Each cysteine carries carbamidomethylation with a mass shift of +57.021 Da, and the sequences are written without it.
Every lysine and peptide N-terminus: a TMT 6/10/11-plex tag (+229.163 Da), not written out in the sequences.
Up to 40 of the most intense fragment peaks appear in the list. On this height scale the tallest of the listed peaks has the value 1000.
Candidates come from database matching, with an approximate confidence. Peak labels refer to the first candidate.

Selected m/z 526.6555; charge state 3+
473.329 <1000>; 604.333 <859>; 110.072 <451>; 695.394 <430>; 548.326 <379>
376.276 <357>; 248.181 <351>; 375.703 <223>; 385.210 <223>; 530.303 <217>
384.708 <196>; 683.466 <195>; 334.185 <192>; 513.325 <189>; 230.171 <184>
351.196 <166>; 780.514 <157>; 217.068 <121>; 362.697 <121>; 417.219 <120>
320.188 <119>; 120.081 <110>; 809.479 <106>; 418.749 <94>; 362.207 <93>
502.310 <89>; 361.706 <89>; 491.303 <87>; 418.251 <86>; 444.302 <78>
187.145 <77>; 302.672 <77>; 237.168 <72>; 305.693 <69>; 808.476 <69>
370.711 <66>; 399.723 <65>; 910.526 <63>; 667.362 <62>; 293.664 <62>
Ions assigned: 376.276 is y1; 473.329 is y2; 237.168 is y2^2+; 683.466 is y4; 780.514 is y5; 444.302 is b2; 604.333 is b3; 230.171 is tag ion
Likeliest peptide: ITCPPPPIPK
Match confidence: confident
Chemical formula: C68[13C]8H126N14[15N]2O17S
Calculated monoisotopic mass: 1576.9417 Da
Bonds covered: 6 of 9
From protein: Beta-2-glycoprotein 1 (Apoh, P26644)
Residues: 92-101
Stretches of unproven order: I1-T2, P7-I8

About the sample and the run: The sample was prepared from Rattus norvegicus. Proteolysis: trypsin. Precursors were fragmented using HCD; instrument: Q Exactive HF.